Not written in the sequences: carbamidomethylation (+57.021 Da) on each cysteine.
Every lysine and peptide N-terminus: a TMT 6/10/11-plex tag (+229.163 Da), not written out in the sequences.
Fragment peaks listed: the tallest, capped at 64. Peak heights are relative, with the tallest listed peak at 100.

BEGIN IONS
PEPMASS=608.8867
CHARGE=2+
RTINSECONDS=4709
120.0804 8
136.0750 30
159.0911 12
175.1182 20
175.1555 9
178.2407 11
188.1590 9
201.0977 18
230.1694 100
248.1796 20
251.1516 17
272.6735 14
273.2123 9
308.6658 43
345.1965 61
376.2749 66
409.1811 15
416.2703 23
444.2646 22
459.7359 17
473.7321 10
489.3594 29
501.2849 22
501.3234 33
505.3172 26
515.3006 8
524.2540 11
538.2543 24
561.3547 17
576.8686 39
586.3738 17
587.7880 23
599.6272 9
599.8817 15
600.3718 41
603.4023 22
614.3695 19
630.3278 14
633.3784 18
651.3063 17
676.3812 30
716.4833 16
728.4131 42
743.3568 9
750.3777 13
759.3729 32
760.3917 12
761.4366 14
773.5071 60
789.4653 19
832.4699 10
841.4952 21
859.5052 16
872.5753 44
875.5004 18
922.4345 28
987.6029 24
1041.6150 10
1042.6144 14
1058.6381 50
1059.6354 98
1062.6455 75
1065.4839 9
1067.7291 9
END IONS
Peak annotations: 230.1694 = tag ion; 345.1965 = b1; 376.2749 = y1; 416.2703 = a2; 444.2646 = b2; 489.3594 = y2; 501.2849 = b3; 586.3738 = y3-NH3; 599.8817 = p-H2O²⁺; 600.3718 = p-NH3²⁺; 603.4023 = y3; 614.3695 = b4; 716.4833 = y4; 728.4131 = b5; 773.5071 = y5; 841.4952 = b6; 872.5753 = y6
Interpretation: DVGLNLK
P(correct): 99%
Not ruled out: -
Chemical formula: C49[13C]8H99N11[15N]2O15 | Backbone bonds with an ion: 6 of 6 | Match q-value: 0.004 | Protein match: AHNAK nucleoprotein (AHNAK, A0ABI8ARF9) | Location: 1504-1510 | Species: Felis catus | Specificity: one end was not made by the enzyme

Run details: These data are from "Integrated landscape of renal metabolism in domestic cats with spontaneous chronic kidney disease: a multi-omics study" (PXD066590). The sample was taken from Felis catus. Sample conditions: material: kidney cortex. Proteins were proteolysed with trypsin. Acquisition instrument: Orbitrap Fusion Lumos.